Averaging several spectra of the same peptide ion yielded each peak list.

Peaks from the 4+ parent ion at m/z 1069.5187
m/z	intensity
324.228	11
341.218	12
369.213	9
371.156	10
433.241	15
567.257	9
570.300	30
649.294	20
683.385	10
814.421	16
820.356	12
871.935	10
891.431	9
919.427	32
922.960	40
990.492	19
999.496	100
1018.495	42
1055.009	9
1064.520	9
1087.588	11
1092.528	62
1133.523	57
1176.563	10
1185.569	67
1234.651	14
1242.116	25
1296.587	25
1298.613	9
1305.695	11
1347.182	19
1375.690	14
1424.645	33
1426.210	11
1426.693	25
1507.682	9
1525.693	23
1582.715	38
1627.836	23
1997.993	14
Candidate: YVDRN(+0.98)GNVVDYQTGPIIWGEPGTN(+0.98)GQHAFYQLIHQGTK
Reliability: 95%
Elemental formula: C192H280N52O60 | Calculated mass: 4274.0457 Da | Backbone bonds with an ion: 21 of 37 | Protein's organism: Escherichia coli | Residues the ladder does not order: Y1-N5, G6-N7, P15-I16, G19-E20, P21-T23, G25-H27, Y30-L32, Q35-K38
Fragment ions:
324.228	internal PII
369.213	internal TGPI
371.156	internal PGTN(+0.98)
433.241	y4
570.300	y5
649.294	b5
683.385	y6
814.421	y14^2
820.356	b7
871.935	y15^2
891.431	a8
919.427	b8
990.492	y18-H2O^2
999.496	y18^2
1018.495	b9
1055.009	y19-H2O^2
1087.588	y9
1092.528	y20^2
1133.523	b10
1176.563	y21-H2O^2
1185.569	y21^2
1234.651	y10
1242.116	y22^2
1296.587	b11
1305.695	y11
1347.182	y24^2
1375.690	y25^2
1424.645	b12
1426.210	y26^2
1426.693	y26^2 iso1
1507.682	b13-H2O
1525.693	b13
1582.715	b14
1627.836	y14
1997.993	y18

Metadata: The sample originates from Escherichia coli. Which fragmentation method? HCD.